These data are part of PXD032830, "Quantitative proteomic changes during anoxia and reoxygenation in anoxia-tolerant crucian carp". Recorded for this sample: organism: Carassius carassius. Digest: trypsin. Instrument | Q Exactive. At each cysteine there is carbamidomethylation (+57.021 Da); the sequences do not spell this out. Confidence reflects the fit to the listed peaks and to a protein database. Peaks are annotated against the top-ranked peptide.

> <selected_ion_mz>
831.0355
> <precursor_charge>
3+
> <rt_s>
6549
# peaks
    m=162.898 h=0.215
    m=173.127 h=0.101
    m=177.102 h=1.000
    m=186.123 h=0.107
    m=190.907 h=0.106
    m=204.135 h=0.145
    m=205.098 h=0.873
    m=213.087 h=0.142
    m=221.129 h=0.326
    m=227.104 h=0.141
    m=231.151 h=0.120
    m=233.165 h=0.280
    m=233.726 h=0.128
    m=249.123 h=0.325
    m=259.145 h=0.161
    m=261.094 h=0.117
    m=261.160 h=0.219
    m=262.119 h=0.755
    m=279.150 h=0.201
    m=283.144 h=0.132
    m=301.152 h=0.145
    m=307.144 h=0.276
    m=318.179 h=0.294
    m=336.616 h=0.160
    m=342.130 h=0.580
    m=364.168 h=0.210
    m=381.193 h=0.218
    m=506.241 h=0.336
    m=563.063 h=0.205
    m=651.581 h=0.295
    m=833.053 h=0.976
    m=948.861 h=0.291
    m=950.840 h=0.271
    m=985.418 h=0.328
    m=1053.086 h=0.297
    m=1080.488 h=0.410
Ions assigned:
204.135  y2 +GK
318.179  y3 +N
506.241  y5 +GM
1080.488  y10
205.098  b2 +GF
262.119  b3 +G
186.123  y2-H2O
301.152  y3-NH3
177.102  a2
342.130  internal PED
Putative IDs:
#1 GFGFVTFENPEDAKDAMEGMNGK: 0.90
Modifications: none; Molecular formula: C108H159N27O37S2; Matched intensity: 43%; Bond coverage: 6 of 22; Stretches of unproven order: G1-F2, F4-A13, K14-E18, G19-M20, G22-K23